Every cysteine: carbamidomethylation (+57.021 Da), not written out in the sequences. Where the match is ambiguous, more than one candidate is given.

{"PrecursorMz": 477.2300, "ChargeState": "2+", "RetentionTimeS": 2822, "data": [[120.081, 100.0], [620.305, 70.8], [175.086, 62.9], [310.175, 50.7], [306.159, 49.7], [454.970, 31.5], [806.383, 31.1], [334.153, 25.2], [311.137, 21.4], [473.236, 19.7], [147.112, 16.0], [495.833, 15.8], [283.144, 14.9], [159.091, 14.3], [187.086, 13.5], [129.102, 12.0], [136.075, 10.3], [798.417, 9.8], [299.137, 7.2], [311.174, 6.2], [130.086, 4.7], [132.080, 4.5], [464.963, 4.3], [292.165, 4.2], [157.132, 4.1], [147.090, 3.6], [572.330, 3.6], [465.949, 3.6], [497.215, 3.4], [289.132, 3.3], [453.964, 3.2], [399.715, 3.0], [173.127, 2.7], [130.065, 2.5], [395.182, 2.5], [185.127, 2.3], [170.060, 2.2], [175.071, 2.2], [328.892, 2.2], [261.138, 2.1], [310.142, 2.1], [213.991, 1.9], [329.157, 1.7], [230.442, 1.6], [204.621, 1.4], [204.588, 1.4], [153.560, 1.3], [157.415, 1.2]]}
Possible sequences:
1) FWFYYK (very high, 99%)
Modifications: none
Error: -3.0 ppm
Peaks accounted for:
immonium F 120.081
y_4+ 620.305
y_2+ 310.175
a_2+ 306.159
y_5+ 806.383
b_2+ 334.153
int(FY) 311.137
y_3+ 473.236
y_1+ 147.112
int(FY-CO) 283.144
immonium W 159.091
y_1-H2O+ 129.102
immonium Y 136.075
y_1-NH3+ 130.086
y_2-H2O+ 292.165
int(WFY) 497.215
y_5-NH3++ 395.182

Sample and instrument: The origin of the sample is Homo sapiens. Fragmentation was carried out by HCD.